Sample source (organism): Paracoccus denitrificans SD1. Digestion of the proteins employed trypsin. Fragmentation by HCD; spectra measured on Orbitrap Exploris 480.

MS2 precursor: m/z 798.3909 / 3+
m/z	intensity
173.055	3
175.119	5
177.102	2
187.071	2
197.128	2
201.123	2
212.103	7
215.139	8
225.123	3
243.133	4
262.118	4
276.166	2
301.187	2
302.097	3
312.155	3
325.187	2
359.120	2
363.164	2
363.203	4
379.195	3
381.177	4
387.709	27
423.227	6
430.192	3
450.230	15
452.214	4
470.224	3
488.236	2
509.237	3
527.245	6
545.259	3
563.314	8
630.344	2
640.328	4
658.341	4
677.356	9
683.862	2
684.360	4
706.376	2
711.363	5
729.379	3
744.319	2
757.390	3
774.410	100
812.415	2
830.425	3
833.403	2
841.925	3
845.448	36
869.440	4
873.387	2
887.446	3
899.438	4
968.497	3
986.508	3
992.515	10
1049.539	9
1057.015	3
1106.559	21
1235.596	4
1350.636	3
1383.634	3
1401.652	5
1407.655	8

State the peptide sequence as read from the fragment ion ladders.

The precursor, m/z 798.3909 with charge state 3+, has neutral mass 2392.151 Da.

y ions, from the C-terminus, starting at water plus a proton (19.018):
y1 175.119: +156.101 = R
y2 276.166: +101.047 = T
y3 363.203: +87.037 = S
y4 450.230: +87.027 = S
y5 563.314: +113.084 = L/I
y6 677.356: +114.042 = N
y7 774.410: +97.054 = P
y8 845.448: +71.038 = A
y9 992.515: +147.067 = F
y10 1049.539: +57.024 = G
y11 1106.559: +57.020 = G
y12 1235.596: +129.037 = E
y13 1350.636: +115.040 = D
y14 1407.655: +57.019 = G
Whole peptide (MH+) minus the last y ion: 985.50 = an unresolved gap

Take a proton (1.007) as the start and read the b series from the N-terminus:
b2 243.133: +242.126 = a gap that may be E + L/I, or K + N (this step gives no order)
b 488.236: +245.103 = a gap that may be M + N (this step gives no order)
b 545.259: +57.023 = G
b 658.341: +113.082 = L/I
b 729.379: +71.038 = A
b 830.425: +101.046 = T
b 887.446: +57.021 = G
b 986.508: +99.062 = V
b 1401.652: +415.144 = an unresolved gap

Combined: {242.126}{245.103}GLATGVGDEGGFAPNLSSTR. These steps give only the mass of each gap. L = Leu or Ile.

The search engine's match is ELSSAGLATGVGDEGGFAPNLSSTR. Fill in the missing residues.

- EL: calculated 242.127, observed 242.126
- SSA: calculated 245.101, observed 245.103
Its calculated mass is 2392.151 Da, and the precursor gives 2392.151.

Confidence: confident
What each peak is: 175.119 [y1], 276.166 [y2], 363.203 [y3], 450.230 [y4], 563.314 [y5], 677.356 [y6], 774.410 [y7], 387.709 [y7²⁺], 845.448 [y8], 423.227 [y8²⁺], 992.515 [y9], 1049.539 [y10], 1106.559 [y11], 1235.596 [y12], 1350.636 [y13], 1407.655 [y14], 243.133 [b2], 488.236 [b5], 545.259 [b6], 658.341 [b7], 729.379 [b8], 830.425 [b9], 887.446 [b10], 986.508 [b11], 1401.652 [b16], 757.390 [y7-NH3], 379.195 [y7-NH3²⁺], 225.123 [b2-H2O], 312.155 [b3-H2O], 470.224 [b5-H2O], 527.245 [b6-H2O], 640.328 [b7-H2O], 711.363 [b8-H2O], 812.415 [b9-H2O], 869.440 [b10-H2O], 968.497 [b11-H2O], 1383.634 [b16-H2O], 215.139 [a2], 630.344 [a7], 173.055 [int(GD)], 187.071 [int(EG)], 201.123 [int(LS)], 212.103 [int(PN)], 262.118 [int(GGF)], 302.097 [int(GDE)], 325.187 [int(PNL)], 359.120 [int(GDEG)]